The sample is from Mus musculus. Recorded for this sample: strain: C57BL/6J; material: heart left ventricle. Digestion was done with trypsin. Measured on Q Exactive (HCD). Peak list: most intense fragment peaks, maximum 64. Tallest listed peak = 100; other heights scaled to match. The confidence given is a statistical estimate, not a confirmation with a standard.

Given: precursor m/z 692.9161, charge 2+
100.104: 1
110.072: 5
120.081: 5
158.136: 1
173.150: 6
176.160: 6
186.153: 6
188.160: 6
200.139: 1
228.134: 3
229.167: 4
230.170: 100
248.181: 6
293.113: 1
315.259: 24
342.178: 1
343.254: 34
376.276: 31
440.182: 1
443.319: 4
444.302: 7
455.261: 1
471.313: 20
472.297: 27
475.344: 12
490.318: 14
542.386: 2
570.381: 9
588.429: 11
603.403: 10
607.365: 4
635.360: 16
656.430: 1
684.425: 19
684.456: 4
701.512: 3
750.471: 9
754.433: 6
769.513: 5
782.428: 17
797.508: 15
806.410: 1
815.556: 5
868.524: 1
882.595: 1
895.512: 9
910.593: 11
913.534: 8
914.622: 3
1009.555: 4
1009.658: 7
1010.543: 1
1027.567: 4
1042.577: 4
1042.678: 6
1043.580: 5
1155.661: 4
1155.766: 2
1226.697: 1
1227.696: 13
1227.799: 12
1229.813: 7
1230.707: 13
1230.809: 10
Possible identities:
1. [TMT6plex]-LEYFINK[TMT6plex] [0.99]
PTMs: a TMT 6/10/11-plex tag on the N-terminus and a TMT 6/10/11-plex tag on K7 | Theoretical neutral mass: 1383.8168 Da | Mass error: +0.6 ppm | Backbone bonds with an ion: 6 of 6 | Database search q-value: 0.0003 | Protein: Ryanodine receptor 2 (Ryr2, E9Q401) | Residues: 2716-2722 | Taxon: Mus musculus | Order taken from the database: none
Peak identities: whole tag (230.17) | b1 (343.25) | y1 (376.28) | b2 (472.30) | a1 (315.26) | b4 (782.43) | b3 (635.36) | y2 (490.32) | y3 (603.40) | y4 (750.47) | b5 (895.51) | y5 (913.53) | a2 (444.30) | a4 (754.43) | y6 iso1 (1043.58) | imm. F (120.08) | y6 (1042.58) | a3 (607.37) | b6 (1009.56) | EYF internal (440.18)